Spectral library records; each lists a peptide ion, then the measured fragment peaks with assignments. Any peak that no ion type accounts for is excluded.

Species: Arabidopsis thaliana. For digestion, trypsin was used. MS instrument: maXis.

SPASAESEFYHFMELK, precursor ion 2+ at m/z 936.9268
260.196 Th / 0.511 <y2>, 343.159 Th / 0.281 <b4>, 396.187 Th / 0.480 <b5-H2O>, 520.277 Th / 0.420 <y4>
543.238 Th / 0.276 <b6>, 630.270 Th / 0.259 <b7>, 741.309 Th / 0.446 <b8-H2O>, 759.315 Th / 0.323 <b8>
765.855 Th / 0.423 <y12^2+>, 804.404 Th / 0.900 <y6>, 844.876 Th / 0.500 <y14^2+>, 927.926 Th / 1.000 <parent-H2O^2+>
1114.548 Th / 0.963 <y8>
Chance of being right: 99%